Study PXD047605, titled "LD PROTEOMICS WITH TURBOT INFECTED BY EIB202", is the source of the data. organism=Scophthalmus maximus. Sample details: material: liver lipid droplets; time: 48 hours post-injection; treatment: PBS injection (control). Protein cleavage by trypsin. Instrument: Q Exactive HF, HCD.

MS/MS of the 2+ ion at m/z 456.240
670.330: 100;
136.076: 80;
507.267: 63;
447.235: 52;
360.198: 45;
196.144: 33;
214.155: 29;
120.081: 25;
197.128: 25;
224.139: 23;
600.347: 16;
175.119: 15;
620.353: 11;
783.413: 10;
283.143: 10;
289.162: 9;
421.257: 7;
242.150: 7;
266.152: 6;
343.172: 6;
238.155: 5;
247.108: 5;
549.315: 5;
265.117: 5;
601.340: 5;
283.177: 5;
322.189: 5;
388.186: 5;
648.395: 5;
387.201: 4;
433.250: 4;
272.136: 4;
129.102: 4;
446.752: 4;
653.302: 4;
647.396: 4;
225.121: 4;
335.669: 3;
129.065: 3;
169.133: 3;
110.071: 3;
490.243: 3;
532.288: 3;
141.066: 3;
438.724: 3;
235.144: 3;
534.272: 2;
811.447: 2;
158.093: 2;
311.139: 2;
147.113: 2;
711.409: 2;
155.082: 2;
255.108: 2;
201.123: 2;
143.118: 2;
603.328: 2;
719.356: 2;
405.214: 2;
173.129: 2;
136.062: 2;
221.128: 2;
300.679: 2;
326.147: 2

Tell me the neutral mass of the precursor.
It is 910.465 Da, since (m/z − 1.00728) × 2 gives that value.

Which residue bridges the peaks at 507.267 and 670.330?
The gap amounts to 163.063; the matching residue is tyrosine (Y) at residue mass 163.063.

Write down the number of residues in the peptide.
It contains 7 residues.

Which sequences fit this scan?
  QLYFANR	99%

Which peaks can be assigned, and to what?
120.081 F immonium, 136.076 Y immonium, 158.093 y1-NH3, 175.119 y1, 214.155 a2, 224.139 b2-H2O, 225.121 b2-NH3, 242.150 b2, 272.136 y2-NH3, 283.143 int(YF-CO), 289.162 y2, 311.139 int(YF), 335.669 y5++, 343.172 y3-NH3, 360.198 y3, 387.201 b3-H2O, 388.186 b3-NH3, 405.214 b3, 447.235 prec-H2O++, 490.243 y4-NH3, 507.267 y4, 534.272 b4-H2O, 653.302 y5-NH3, 670.330 y5, 719.356 b6-H2O, 783.413 y6

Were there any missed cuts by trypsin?
No missed sites.

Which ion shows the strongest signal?
The peak at m/z 670.330 comes from y5, that is, the last 5 residues (YFANR), charge 1+.

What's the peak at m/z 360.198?
That's y3 at m/z 360.198, in other words the last 3 residues (ANR), charge 1+.

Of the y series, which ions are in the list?
y1, y2, y3, y4, y5 and y6.